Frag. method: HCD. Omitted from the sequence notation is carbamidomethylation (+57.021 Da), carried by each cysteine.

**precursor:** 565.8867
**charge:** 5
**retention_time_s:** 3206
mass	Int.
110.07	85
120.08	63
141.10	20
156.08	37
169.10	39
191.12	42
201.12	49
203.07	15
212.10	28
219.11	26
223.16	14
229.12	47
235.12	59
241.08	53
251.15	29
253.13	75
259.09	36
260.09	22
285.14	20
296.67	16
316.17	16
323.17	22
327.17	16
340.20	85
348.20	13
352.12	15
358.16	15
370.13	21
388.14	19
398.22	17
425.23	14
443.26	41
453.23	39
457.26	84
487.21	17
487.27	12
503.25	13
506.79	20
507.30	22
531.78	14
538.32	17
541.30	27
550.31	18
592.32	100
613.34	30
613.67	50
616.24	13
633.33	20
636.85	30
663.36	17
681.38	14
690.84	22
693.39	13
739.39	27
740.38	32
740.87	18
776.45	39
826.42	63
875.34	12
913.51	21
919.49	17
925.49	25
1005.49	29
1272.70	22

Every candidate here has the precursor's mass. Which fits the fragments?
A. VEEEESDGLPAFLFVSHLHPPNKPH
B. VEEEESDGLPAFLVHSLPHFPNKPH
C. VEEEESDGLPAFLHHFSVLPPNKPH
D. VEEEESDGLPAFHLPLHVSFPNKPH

Option: D; peptide: VEEEESDGLPAFHLPLHVSFPNKPH.

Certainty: 99%
Ion assignments: 110.07: H immonium, 120.08: F immonium, 141.10: int(PA-CO), 156.08: y1, 169.10: int(PA), 191.12: y3++, 201.12: a2, 203.07: int(SD), 212.10: int(PN), 219.11: int(AF), 223.16: int(HL-CO), 229.12: b2, 235.12: y2-H2O, 241.08: int(EE-H2O), 251.15: int(HL), 253.13: y2, 259.09: int(EE), 260.09: int(SDG), 285.14: int(FH), 296.67: y5++, 316.17: int(PAF), 340.20: int(PNK), 348.20: int(HLP), 358.16: b3, 370.13: int(EEE-H2O), 388.14: int(EEE), 398.22: int(FHL), 453.23: int(PAFH), 487.21: b4, 487.27: int(FPNK), 531.78: y9++, 592.32: y5, 613.34: y16+++, 613.67: y16+++ M+1, 616.24: b5, 636.85: y11++, 663.36: int(PAFHLP), 681.38: int(PLHVSF), 693.39: y12++, 739.39: y6, 826.42: y7, 875.34: b8, 919.49: y16++, 925.49: y8, 1272.70: y11